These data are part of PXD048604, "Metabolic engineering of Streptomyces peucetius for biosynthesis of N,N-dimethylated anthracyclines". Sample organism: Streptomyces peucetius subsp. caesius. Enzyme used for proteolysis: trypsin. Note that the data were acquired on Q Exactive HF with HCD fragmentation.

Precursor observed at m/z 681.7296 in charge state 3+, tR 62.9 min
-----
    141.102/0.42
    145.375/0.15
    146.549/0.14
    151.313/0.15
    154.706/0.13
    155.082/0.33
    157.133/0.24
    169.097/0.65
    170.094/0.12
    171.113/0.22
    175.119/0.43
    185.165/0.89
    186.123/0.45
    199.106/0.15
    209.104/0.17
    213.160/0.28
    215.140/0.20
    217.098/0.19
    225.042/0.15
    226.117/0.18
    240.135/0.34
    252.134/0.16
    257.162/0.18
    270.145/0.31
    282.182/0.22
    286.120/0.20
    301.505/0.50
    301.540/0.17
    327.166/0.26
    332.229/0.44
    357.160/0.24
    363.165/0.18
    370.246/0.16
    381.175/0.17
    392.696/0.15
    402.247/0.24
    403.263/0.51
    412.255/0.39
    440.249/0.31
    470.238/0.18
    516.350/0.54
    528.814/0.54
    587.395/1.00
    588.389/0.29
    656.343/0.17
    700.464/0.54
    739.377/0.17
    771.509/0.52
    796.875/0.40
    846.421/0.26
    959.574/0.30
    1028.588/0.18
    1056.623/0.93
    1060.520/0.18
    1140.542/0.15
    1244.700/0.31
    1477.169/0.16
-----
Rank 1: VLPATGLFSTPGMALALAK[Carbamidomethyl]K
Certainty: tentative, 50%
Other candidates: VLPATGLFSTPGMALALAKK[Carbamidomethyl] [doubtful, 25%]
Positional isomers that this scan does not fully resolve.
Precursor neutral mass: 2042.167 Da
Fragment ions for the first candidate: 185.17 = a2, 213.16 = b2, 252.13 = internal PAT-H2O, 270.15 = internal PAT, 282.18 = internal LPA, 286.12 = internal PGM, 327.17 = internal PATG, 332.23 = y2, 357.16 = internal PGMA, 370.25 = internal LAK[Carbamidomethyl], 403.26 = y3, 440.25 = internal PATGL, 516.35 = y4, 528.81 = y10^2+, 587.40 = y5, 700.46 = y6, 771.51 = y7, 959.57 = y9, 1056.62 = y10, 1244.70 = y12